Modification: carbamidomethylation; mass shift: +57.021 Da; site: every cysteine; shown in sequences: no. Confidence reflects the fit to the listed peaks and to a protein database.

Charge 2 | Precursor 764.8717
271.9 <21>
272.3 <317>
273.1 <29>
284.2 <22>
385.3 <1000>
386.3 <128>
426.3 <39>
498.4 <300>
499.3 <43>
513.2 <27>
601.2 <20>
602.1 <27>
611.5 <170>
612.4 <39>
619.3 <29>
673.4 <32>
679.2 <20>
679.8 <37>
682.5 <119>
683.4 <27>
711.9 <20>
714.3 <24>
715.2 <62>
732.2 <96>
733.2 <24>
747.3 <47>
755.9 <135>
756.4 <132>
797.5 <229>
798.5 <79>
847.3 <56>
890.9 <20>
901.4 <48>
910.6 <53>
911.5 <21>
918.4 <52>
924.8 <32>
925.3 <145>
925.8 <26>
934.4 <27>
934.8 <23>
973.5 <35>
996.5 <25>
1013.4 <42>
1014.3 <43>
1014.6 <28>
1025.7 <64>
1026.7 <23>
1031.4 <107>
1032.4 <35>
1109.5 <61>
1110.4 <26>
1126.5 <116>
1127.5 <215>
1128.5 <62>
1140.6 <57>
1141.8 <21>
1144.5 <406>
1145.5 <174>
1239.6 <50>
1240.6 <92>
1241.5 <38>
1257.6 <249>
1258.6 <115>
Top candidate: GNGCDDIDALILPR (confident)
PTMs: only the fixed ones
Mass error: -4.1 ppm
Bonds covered: 9 of 13
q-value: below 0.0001
Source protein: Glutathione peroxidase (AB1Y20_021876, A0AB34JJK8)
Residues: 88-101
Protein's organism: Prymnesium parvum
Order taken from the database: G1-C4, P13-R14
Fragment matches:
* 272.3 = y2+
* 385.3 = y3+
* 498.4 = y4+
* 611.5 = y5+
* 682.5 = y6+
* 797.5 = y7+
* 910.6 = y8+
* 1025.7 = y9+
* 1140.6 = y10+
* 619.3 = b6+
* 732.2 = b7+
* 847.3 = b8+
* 918.4 = b9+
* 1031.4 = b10+
* 1144.5 = b11+
* 1257.6 = b12+
* 601.2 = b6-H2O+
* 602.1 = b6-NH3+
* 714.3 = b7-H2O+
* 715.2 = b7-NH3+
* 901.4 = b9-NH3+
* 1013.4 = b10-H2O+
* 1126.5 = b11-H2O+
* 1127.5 = b11-NH3+
* 1239.6 = b12-H2O+
* 1240.6 = b12-NH3+
* 755.9 = precursor-H2O++
* 386.3 = y3+ M+1
* 499.3 = y4+ M+1
* 612.4 = y5+ M+1
* 683.4 = y6+ M+1
* 733.2 = b7+ M+1
* 798.5 = y7+ M+1
* 911.5 = y8+ M+1
* 1026.7 = y9+ M+1
* 1032.4 = b10+ M+1
* 1128.5 = b11-NH3+ M+1
* 1141.8 = y10+ M+1
* 1145.5 = b11+ M+1
* 1241.5 = b12-NH3+ M+1
* 1258.6 = b12+ M+1

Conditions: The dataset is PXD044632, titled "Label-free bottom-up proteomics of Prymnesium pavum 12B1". Origin (species): Prymnesium parvum. Experimental condition: strain: 12B1; material: lyophilized cell pellet; extract: tryptic peptides (urea/SDS lysate). Proteolysis: trypsin. MS instrument: Orbitrap Fusion | fragmentation: CID. Fragment tolerance: 0.5 m/z.